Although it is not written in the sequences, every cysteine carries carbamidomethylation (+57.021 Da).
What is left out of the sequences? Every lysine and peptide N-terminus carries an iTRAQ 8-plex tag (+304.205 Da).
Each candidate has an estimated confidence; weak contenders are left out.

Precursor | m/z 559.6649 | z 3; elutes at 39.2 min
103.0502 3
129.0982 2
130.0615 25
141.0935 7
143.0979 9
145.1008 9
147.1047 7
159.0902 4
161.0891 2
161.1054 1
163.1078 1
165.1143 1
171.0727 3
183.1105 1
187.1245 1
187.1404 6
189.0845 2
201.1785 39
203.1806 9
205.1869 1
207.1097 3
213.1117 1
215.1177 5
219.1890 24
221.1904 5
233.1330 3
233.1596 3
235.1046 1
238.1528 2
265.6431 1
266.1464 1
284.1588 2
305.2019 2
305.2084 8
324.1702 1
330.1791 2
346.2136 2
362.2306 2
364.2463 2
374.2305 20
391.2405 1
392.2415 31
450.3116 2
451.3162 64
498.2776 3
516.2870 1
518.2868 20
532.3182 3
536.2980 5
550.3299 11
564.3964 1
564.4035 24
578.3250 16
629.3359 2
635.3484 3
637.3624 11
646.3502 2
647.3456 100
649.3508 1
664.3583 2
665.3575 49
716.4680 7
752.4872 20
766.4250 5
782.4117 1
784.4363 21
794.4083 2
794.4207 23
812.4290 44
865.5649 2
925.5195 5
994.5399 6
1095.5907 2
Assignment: SWSFISTLK (prob. 0.99)
Molecular formula: C65[13C]14H125N17[15N]2O20
Monoisotopic mass: 1675.9759 Da
Precursor mass error: -1.8 ppm
Explained intensity: 58%
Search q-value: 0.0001
Precursor neutral mass: 1675.973 Da
Order not shown by the fragments: S6-T7
Assigned peaks: 159.09 imm W | 364.25 a1+ | 392.24 b1+ | 451.32 y1+ | 550.33 y7++ | 564.40 y2+ | 578.33 b2+ | 637.36 a3+ | 647.35 b3-H2O+ | 665.36 b3+ | 752.49 y4+ | 784.44 a4+ | 794.41 b4-H2O+ | 812.43 b4+ | 865.56 y5+ | 925.52 b5+ | 994.54 b6-H2O+ | 1095.59 b7-H2O+

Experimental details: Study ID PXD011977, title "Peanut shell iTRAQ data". The sample material stems from Arachis hypogaea. The sample: run type: fraction series; material: shell; extract: high-pH reversed-phase peptide fraction; itraq channels: mixed treatment conditions. The digesting enzyme was trypsin. MS/MS acquired on TripleTOF 5600.